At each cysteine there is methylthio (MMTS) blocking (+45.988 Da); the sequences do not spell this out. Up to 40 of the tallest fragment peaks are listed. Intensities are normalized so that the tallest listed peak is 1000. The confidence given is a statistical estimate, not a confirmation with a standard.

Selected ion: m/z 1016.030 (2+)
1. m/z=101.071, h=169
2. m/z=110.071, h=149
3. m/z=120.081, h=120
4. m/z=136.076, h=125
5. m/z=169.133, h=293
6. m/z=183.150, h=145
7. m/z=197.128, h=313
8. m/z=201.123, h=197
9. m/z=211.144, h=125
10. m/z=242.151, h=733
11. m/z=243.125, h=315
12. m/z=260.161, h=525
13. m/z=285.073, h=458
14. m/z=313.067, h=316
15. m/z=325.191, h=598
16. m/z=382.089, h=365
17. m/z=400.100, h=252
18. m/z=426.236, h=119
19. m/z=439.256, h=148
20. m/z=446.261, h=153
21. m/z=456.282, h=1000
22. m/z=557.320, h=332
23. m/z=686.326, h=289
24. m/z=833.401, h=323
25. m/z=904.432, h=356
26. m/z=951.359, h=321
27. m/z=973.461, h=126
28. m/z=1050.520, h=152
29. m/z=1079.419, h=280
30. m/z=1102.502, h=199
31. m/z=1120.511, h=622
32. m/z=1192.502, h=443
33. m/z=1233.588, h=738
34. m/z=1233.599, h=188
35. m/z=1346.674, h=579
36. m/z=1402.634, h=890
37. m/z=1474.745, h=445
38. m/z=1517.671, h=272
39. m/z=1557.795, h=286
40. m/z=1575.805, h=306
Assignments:
Imm-Q 101.071
Imm-H 110.071
Imm-F 120.081
Imm-Y 136.076
internal PV-28 169.133
internal PV 197.128
internal SL 201.123
y2-18 242.151
y2 260.161
internal QTPV 426.236
y4-17 439.256
y4 456.282
b6 686.326
b7 833.401
b8 904.432
b9-18 973.461
b10-18 1102.502
b10 1120.511
b11 1233.588
b12 1346.674
b13 1474.745
Peptide call: GSLHYQFASELLQTPVQL (prob. 99%)
Modifications: none
Molecular formula: C93H143N23O28
Theoretical neutral mass: 2030.0473 Da
Bond coverage: 9 of 17
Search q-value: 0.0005

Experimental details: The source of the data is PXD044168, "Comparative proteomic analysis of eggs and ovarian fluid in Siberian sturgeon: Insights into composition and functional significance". The sample was sourced from Acipenser baerii. The protease used was trypsin. MS/MS acquired on Orbitrap Exploris 480.